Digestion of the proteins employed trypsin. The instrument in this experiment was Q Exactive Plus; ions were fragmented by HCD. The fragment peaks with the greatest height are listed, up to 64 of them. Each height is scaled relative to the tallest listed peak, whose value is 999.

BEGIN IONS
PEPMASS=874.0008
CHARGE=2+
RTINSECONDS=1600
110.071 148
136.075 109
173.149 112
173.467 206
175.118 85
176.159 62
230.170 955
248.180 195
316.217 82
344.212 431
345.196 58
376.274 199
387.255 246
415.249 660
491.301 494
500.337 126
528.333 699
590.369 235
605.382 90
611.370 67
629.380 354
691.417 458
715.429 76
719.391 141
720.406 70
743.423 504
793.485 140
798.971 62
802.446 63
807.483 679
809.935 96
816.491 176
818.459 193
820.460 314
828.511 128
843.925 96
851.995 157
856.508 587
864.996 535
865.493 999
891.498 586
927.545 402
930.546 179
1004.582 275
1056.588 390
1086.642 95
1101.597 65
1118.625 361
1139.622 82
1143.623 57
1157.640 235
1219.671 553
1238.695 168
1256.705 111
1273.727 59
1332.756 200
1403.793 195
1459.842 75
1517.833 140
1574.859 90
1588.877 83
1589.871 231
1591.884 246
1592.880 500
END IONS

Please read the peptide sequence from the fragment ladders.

Neutral mass 1745.987 Da (precursor m/z 874.0008, 2+).

y ladder (C-terminus first), start = water + proton (19.018):
y2 491.301: +472.283 = a gap that fits D + K(+229.16) (order open)
y3 590.369: +99.068 = V
y4 691.417: +101.048 = T
y5 820.460: +129.043 = E
y6 891.498: +71.038 = A
y7 1004.582: +113.084 = L/I
y8 1118.625: +114.043 = N
y9 1219.671: +101.046 = T
y10 1332.756: +113.085 = L/I
y11 1403.793: +71.037 = A
From: last y ion; to: whole peptide (MH+); difference: 343.20 = N with the terminal +229.16

From the N-terminus, the b series, with one proton (1.007) as its origin:
b1 344.212: +343.205 = N with the terminal +229.16
b2 415.249: +71.037 = A
b3 528.333: +113.084 = L/I
b4 629.380: +101.047 = T
b5 743.423: +114.043 = N
b6 856.508: +113.085 = L/I
b7 927.545: +71.037 = A
b8 1056.588: +129.043 = E
b9 1157.640: +101.052 = T
b10 1256.705: +99.065 = V
From the last b ion to the whole peptide (MH+, less water): 472.28 = a gap that fits D + K(+229.16) (order open)

Combined: [TMT6plex]-NALTNLAETV<gap 472.283>. These steps give only the mass of each gap. I and L are not distinguished.

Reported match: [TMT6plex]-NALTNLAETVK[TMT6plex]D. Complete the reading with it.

472.283 Da is K[TMT6plex]D, whose residues add up to 472.285.
Whole peptide: calculated 1745.993 Da, measured 1745.987.

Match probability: 99%
Interpreted peaks: {"491.301": "y2", "590.369": "y3", "691.417": "y4", "820.460": "y5", "891.498": "y6", "1004.582": "y7", "1118.625": "y8", "1219.671": "y9", "1332.756": "y10", "1403.793": "y11", "344.212": "b1", "415.249": "b2", "528.333": "b3", "629.380": "b4", "743.423": "b5", "856.508": "b6", "927.545": "b7", "1056.588": "b8", "1157.640": "b9", "1256.705": "b10", "807.483": "b11²⁺", "802.446": "y5-H2O", "1101.597": "y8-NH3", "611.370": "b4-H2O", "1139.622": "b9-H2O", "1238.695": "b10-H2O", "798.971": "b11-NH3²⁺", "316.217": "a1", "387.255": "a2", "500.337": "a3", "715.429": "a5", "828.511": "a6", "864.996": "parent-H2O²⁺", "865.493": "parent-NH3²⁺", "230.170": "cleaved tag"}